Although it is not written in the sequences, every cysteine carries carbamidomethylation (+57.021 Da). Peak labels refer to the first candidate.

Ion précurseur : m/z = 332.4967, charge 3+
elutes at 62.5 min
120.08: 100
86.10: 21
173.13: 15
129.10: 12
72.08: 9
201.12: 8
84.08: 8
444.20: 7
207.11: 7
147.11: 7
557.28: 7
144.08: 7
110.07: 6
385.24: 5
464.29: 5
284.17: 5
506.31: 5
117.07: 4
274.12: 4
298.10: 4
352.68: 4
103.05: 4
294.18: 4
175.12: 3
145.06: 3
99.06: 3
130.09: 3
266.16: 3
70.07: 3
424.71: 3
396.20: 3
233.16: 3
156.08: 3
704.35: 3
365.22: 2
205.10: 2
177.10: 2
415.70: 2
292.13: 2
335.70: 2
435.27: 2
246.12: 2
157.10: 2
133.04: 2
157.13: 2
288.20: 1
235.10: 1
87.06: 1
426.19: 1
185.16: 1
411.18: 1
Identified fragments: 84.08 immonium K-NH3, 86.10 immonium L/I, 110.07 immonium H, 117.07 int. GS-CO, 120.08 immonium F, 129.10 y1-H2O, 130.09 y1-NH3, 133.04 immonium C(cam), 145.06 int. GS, 147.11 y1, 177.10 a2, 205.10 b2, 207.11 int. SF-CO, 235.10 int. SF, 266.16 y2-H2O, 274.12 b3-H2O, 284.17 y2, 292.13 b3, 298.10 int. CH, 352.68 y5 2+, 396.20 y6 2+, 411.18 int. LCH, 415.70 y7-H2O 2+, 424.71 y7 2+, 426.19 y3-H2O, 444.20 y3, 557.28 y4, 704.35 y5
Match: FGSFLCHK - 0.99
Modified residues: only the fixed ones | Chemical formula: C46H66N12O11S | Calculated monoisotopic mass: 994.4695 Da | Precursor mass error: -1.2 ppm | From protein: Zinc finger protein 318 (ZNF318, Q5VUA4) | Protein positions: 470-477 | Taxon: Homo sapiens | Measured neutral mass: 994.468 Da | Stretches of unproven order: none

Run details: The material is from Homo sapiens. Sample conditions: strain: K562; treatment: none (nuclear proteome); extract: nuclear extract, FASP digest; method: label-free, SAX fractionation; fraction: SAX pH 11. The enzyme used for digestion was trypsin. The method of fragmentation was HCD.